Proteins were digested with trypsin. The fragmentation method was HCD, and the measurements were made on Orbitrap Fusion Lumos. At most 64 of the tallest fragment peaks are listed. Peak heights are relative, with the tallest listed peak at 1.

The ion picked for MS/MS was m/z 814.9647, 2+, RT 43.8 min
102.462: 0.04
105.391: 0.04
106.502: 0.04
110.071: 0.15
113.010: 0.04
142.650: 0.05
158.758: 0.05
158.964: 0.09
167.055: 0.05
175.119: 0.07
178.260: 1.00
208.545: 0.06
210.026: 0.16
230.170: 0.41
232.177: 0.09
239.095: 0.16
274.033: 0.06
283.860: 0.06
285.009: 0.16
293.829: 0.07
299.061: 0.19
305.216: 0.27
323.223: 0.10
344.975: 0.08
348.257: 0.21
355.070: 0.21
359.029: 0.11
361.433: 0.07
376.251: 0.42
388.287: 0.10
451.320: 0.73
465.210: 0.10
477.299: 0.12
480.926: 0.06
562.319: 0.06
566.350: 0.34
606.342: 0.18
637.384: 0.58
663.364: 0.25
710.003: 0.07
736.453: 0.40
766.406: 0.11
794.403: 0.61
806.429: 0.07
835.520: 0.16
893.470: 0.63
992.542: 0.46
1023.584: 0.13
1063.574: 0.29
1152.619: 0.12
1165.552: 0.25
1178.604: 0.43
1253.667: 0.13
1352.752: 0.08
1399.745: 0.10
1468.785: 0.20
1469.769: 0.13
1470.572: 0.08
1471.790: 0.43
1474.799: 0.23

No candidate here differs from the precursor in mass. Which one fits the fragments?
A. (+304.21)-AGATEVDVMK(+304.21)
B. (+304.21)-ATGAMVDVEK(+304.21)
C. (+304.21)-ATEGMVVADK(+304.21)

(+304.21)-ATEGMVVADK(+304.21) (C).

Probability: 99%
Peak assignments:
tag ion 305.216
a1 348.257
b1 376.251
y1 451.320
b2 477.299
y2 566.350
b3 606.342
y3 637.384
b4 663.364
y4 736.453
a5 766.406
b5 794.403
y5 835.520
b6 893.470
b7 992.542
y7 1023.584
b8 1063.574
y8 1152.619
b9 1178.604
y9 1253.667